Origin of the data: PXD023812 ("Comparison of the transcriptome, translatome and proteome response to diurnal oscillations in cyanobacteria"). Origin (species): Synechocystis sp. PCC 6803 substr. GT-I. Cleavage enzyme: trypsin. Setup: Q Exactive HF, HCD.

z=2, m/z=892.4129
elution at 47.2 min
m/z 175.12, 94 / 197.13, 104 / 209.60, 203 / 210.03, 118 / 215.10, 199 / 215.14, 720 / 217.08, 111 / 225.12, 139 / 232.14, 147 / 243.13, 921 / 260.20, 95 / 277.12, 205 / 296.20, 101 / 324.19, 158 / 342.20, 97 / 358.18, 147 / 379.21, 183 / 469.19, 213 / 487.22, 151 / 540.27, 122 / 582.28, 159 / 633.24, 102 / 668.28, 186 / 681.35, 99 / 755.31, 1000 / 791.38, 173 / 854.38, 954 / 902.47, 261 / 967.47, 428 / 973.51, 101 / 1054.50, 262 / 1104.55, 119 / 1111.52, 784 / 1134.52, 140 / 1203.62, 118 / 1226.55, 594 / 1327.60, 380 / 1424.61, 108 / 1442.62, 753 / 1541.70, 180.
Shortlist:
1. ELVDTDGSIVSC(cam)EFGR (very strong)
Mods: carbamidomethylation on C12
Matched intensity: 78%
Bond coverage: 13 of 15
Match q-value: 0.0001
Protein match: Sll0325 protein (sll0325, Q55634)
Species: Synechocystis sp.
Labelled peaks:
755.31 → y6
854.38 → y7
243.13 → b2
1111.52 → y10
1442.62 → y13
215.14 → a2
1226.55 → y11
967.47 → y8
1327.60 → y12
1054.50 → y9
277.12 → int(EF)
215.10 → int(VD)
668.28 → y5
379.21 → y3
1541.70 → y14
324.19 → b3-H2O
232.14 → y2
225.12 → b2-H2O
540.27 → b5-H2O
217.08 → int(DT)
1424.61 → y13-H2O
342.20 → b3
175.12 → y1